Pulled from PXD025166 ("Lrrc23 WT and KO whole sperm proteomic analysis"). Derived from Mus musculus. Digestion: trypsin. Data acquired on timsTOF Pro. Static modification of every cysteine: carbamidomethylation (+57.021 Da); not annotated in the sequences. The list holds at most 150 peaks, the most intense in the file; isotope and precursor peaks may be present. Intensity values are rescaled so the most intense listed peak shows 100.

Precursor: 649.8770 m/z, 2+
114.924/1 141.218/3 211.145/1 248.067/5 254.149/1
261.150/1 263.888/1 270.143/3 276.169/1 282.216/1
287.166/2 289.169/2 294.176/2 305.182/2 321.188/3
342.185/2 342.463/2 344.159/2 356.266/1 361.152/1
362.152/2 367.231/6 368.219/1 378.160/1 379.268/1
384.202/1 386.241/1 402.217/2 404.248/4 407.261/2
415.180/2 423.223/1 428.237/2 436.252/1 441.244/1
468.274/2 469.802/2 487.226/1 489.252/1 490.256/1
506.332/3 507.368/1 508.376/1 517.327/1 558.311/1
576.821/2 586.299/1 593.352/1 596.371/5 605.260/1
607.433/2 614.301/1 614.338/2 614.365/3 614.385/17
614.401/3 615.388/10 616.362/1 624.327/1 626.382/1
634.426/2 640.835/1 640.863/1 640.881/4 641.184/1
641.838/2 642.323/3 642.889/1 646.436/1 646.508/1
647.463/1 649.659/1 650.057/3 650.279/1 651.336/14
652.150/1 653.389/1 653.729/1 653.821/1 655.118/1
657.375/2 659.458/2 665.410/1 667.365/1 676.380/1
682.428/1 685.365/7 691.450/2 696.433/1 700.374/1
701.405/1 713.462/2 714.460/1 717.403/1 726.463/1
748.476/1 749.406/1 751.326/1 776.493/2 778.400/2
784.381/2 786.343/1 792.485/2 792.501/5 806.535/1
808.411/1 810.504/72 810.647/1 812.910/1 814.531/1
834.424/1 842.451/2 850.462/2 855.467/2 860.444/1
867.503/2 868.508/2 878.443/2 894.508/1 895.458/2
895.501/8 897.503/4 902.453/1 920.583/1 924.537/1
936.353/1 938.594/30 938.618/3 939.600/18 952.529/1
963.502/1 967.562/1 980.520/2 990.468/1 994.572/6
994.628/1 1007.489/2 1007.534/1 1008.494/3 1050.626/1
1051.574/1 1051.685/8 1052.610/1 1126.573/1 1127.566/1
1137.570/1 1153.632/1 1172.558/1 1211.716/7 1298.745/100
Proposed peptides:
* SCLKPVPIVGTK (prob. 99%)
Modifications: only the fixed ones | Elemental formula: C58H103N15O16S | Share of listed intensity explained: 66% | Bond coverage: 10 of 11 | Protein match: Saccharopine dehydrogenase-like oxidoreductase (Sccpdh, Q8R127) | Position in protein: 217-228 | Precursor neutral mass: 1297.739 Da | Cleavage: one end was not made by the enzyme | Order not fixed by the main ion series: G10-T11
Fragment matches:
248.067  b2
287.166  y3-H2O
305.182  y3
361.152  b3
367.231  PIVG internal
386.241  y4-H2O
402.217  CLK internal
404.248  y4
407.261  PVPI internal
469.802  y9++
489.252  b4
490.256  b4 isotope
506.332  PVPIV internal
517.327  y5
576.821  b11++
586.299  b5
596.371  y6-H2O
614.385  y6
615.388  y6 isotope
640.863  prec-H2O++
657.375  a6
667.365  b6-H2O
685.365  b6
696.433  y7-NH3
713.462  y7
714.460  y7 isotope
792.501  y8-H2O
810.504  y8
867.503  a8
868.508  a8 isotope
895.501  b8
920.583  y9-H2O
938.594  y9
939.600  y9 isotope
994.572  b9
1051.685  y10
1211.716  y11
1298.745  prec